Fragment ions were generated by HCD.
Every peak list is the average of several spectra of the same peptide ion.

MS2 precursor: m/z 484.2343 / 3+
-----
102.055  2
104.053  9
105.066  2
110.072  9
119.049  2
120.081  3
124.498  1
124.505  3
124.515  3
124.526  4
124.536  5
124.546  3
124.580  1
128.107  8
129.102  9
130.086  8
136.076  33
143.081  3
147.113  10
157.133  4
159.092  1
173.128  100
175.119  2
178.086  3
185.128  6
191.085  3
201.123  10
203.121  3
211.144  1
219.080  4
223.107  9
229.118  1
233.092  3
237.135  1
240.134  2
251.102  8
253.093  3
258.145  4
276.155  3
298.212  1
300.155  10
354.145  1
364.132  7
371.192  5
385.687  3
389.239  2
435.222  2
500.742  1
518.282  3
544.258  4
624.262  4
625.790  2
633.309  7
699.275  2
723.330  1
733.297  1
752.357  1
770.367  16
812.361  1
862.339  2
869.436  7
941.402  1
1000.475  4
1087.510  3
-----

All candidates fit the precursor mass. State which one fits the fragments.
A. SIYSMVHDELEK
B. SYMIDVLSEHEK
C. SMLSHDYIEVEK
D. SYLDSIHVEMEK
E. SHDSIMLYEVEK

SIYSMVHDELEK, listed as A.

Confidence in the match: confident
Marked peaks:
102.055 → immonium E
104.053 → immonium M
110.072 → immonium H
129.102 → y1-H2O
130.086 → y1-NH3
136.076 → immonium Y
147.113 → y1
173.128 → a2
191.085 → internal SM-CO
201.123 → b2
219.080 → internal SM
223.107 → internal YS-CO
233.092 → internal YS-H2O
237.135 → internal VH
251.102 → internal YS
253.093 → internal HD
258.145 → y2-H2O
276.155 → y2
385.687 → y6 2+
389.239 → y3
435.222 → y7 2+
500.742 → y8 2+
518.282 → y4
544.258 → y9 2+
625.790 → y10 2+
633.309 → y5
752.357 → y6-H2O
770.367 → y6
869.436 → y7
1000.475 → y8
1087.510 → y9